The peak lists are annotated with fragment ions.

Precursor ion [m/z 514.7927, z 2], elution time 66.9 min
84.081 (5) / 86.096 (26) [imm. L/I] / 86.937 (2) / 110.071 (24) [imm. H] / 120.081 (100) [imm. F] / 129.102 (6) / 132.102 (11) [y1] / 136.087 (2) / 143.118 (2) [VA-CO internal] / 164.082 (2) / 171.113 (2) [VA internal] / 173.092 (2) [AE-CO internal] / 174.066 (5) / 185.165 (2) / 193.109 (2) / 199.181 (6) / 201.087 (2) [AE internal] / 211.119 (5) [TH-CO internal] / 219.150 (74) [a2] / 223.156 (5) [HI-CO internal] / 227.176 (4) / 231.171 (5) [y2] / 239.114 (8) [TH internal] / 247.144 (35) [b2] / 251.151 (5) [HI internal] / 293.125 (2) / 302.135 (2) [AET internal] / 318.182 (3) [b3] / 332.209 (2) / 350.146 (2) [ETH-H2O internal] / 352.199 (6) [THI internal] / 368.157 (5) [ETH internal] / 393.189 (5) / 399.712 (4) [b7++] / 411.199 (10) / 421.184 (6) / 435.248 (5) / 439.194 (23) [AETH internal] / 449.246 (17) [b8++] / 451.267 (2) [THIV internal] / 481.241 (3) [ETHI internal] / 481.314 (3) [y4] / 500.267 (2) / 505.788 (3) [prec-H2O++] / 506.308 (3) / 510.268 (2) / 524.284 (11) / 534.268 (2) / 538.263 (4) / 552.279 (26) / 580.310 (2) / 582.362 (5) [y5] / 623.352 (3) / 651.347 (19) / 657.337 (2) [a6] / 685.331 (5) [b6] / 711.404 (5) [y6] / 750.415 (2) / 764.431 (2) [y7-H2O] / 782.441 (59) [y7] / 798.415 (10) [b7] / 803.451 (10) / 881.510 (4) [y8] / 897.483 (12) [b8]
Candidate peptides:
1) FVAETHIVL - 0.99
Modified residues: none
Error: +0.6 ppm
Matched intensity: 76%
Cleavages seen: 8 of 8
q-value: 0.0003
Source protein: Dolichyl-diphosphooligosaccharide--protein glycosyltransferase subunit MAGT1 (MAGT1, Q9H0U3)
Organism: Homo sapiens
Measured neutral mass: 1027.571 Da
Order not fixed by the main ion series: none

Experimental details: The specimen is from Homo sapiens. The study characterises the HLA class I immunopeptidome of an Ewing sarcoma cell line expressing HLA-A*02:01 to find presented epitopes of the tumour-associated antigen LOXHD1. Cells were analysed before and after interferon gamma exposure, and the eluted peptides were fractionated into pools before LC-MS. Sample details: run type: fraction series; strain: SK-N-MC expressing HLA-A*02:01; material: cells; health: Ewing sarcoma; treatment: interferon gamma; dose: 100 IU/mL; time: 24 h; extract: HLA class I peptides (bb7.2 immunoprecipitation); fraction: 4. The peptides were analyzed without enzymatic digestion. How were the spectra acquired? On Orbitrap Fusion, using HCD.